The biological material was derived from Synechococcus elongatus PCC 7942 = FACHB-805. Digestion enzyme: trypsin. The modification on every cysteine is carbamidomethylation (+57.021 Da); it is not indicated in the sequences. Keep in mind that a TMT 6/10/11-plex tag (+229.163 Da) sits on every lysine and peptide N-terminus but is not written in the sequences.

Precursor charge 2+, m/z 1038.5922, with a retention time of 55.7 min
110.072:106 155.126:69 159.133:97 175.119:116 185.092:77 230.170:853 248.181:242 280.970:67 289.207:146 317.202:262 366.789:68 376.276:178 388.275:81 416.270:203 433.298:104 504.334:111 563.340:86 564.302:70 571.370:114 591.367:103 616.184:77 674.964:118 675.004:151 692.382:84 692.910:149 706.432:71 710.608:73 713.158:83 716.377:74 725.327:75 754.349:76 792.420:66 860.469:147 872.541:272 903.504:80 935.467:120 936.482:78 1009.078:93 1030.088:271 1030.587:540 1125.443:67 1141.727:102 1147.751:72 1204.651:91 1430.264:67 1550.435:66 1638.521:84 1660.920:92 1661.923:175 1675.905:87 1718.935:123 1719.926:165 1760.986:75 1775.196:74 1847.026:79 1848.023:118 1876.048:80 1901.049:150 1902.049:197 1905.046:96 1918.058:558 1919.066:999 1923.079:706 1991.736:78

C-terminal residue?
That is lysine (K).

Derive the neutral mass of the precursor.
In daltons, 2075.170, from (m/z − 1.00728) × 2.

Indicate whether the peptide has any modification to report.
No reportable modification.

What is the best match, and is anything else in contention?
SVFENEIRPALSAGK (99%)

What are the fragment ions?
230.170 → whole tag
1030.587 → parent-NH3++ isotope
872.541 → y7
1030.088 → parent-NH3++
317.202 → b1
416.270 → b2
376.276 → y1
1661.923 → y13 isotope
692.910 → y11++
289.207 → a1
935.467 → b6
571.370 → y9++
504.334 → y3
433.298 → y2
591.367 → y4
1141.727 → y9
1660.920 → y13
1204.651 → b8
563.340 → b3
692.382 → b4
388.275 → a2

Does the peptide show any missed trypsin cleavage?
No site was missed.

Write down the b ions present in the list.
b1, b2, b3, b4, b6 and b8.